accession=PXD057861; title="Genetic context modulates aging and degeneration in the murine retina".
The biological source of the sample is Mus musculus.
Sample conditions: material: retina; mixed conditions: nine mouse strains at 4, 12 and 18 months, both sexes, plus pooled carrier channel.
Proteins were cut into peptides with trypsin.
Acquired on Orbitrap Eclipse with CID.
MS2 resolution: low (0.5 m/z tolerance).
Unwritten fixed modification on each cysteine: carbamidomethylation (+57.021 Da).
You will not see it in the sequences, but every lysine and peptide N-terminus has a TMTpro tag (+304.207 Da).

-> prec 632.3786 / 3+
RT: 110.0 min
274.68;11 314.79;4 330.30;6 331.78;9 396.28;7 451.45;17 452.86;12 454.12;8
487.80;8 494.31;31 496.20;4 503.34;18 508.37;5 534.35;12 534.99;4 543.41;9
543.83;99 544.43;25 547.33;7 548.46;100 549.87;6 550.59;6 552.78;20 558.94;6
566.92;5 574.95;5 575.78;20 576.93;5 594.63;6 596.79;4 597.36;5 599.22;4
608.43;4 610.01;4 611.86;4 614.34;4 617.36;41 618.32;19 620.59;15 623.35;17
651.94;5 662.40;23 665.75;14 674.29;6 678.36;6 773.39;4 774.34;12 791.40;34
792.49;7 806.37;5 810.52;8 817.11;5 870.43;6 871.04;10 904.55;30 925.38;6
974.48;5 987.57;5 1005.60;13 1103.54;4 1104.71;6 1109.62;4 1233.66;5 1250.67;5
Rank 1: LMEIITVENPK
Est. probability: 98%
Modifications: only the fixed ones
Calculated monoisotopic mass: 1894.1095 Da
Share of listed intensity explained: 59%
Protein: Golgi-specific brefeldin A-resistance guanine nucleotide exchange factor 1 (Gbf1, Q6DFZ1)
Residues: 502-512
Species: Mus musculus
Order not fixed by the main ion series: L1-E3, V7-E8
Annotation:
* 451.45 = y1
* 548.46 = y2
* 274.68 = y2²⁺
* 662.40 = y3
* 331.78 = y3²⁺
* 496.20 = y6²⁺
* 678.36 = b3
* 904.55 = b5
* 452.86 = b5²⁺
* 1005.60 = b6
* 503.34 = b6²⁺
* 1233.66 = b8
* 617.36 = b8²⁺
* 774.34 = y4-NH3
* 987.57 = b6-H2O
* 494.31 = b6-H2O²⁺
* 543.83 = b7-H2O²⁺ or y7-H2O²⁺
* 552.78 = y7²⁺ or b7²⁺
* 791.40 = y4 or b4